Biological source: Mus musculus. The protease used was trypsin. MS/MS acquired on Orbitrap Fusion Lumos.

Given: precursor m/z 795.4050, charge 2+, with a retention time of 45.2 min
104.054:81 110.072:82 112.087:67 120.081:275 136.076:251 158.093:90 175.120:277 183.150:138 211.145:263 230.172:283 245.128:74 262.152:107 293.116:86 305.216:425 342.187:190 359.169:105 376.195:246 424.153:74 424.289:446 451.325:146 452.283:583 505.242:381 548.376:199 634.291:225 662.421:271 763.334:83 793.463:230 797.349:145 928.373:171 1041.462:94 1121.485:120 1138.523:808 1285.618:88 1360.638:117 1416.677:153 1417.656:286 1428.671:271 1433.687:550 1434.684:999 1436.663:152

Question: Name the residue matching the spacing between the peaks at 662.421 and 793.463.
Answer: Observed difference: 131.042. Matching residue: methionine (M). Residue mass: 131.040.

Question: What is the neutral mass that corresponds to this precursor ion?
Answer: The expression (m/z − 1.00728) × 2 evaluates to 1588.795 Da.

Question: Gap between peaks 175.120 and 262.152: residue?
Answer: A gap of 87.032 fits serine (S), residue mass 87.032.

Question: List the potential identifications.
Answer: (tmtpro)-FPLMYEENSR (prob. 99%)

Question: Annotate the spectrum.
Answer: {"1138.523": "y9", "452.283": "b1", "424.289": "a1", "305.216": "cleaved tag", "505.242": "y4", "175.120": "y1", "120.081": "imm(F)", "662.421": "b3", "211.145": "int(PL)", "136.076": "imm(Y)", "376.195": "y3", "793.463": "b4", "634.291": "int(PLMYE)", "342.187": "int(PLM)", "797.349": "y6", "183.150": "int(PL-CO)", "1121.485": "y9-NH3", "262.152": "y2", "359.169": "y3-NH3", "1041.462": "y8", "158.093": "y1-NH3", "293.116": "int(YE)", "763.334": "int(PLMYEE)", "104.054": "imm(M)", "245.128": "y2-NH3", "424.153": "int(MYE)", "112.087": "imm(R-NH3)"}

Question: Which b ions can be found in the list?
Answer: b1, b3 and b4.